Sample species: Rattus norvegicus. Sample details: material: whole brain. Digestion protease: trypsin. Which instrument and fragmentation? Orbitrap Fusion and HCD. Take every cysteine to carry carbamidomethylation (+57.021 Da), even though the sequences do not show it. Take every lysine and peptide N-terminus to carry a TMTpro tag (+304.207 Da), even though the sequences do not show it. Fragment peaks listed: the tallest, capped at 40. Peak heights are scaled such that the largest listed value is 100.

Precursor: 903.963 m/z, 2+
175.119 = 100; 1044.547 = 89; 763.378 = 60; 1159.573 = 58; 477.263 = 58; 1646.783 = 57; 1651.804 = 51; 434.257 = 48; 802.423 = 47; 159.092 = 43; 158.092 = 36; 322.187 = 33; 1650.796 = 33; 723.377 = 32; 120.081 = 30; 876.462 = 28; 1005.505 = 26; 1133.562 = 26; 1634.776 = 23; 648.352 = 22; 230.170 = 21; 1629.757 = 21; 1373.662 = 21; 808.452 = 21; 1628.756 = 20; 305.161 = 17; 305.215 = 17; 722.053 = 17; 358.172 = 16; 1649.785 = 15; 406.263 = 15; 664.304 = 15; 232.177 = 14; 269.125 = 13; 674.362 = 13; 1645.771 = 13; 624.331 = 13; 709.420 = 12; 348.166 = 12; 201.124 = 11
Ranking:
  EVDDLEQWIAER, 0.99
Mods: only the fixed ones | Formula: C73[13C]7H124N18[15N]2O27 | Monoisotopic mass: 1805.9120 Da | Share of listed intensity explained: 55% | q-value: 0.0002 | Precursor neutral mass: 1805.911 Da
Fragment annotation:
ion	m/z
y1-NH3	158.092
immonium W	159.092
y1	175.119
cleaved tag	305.215
y3-NH3	358.172
a1	406.263
b1	434.257
b3	648.352
y5	674.362
b4	763.378
y6	802.423
b5	876.462
b6	1005.505
y8	1044.547
b7	1133.562
y9	1159.573
y11	1373.662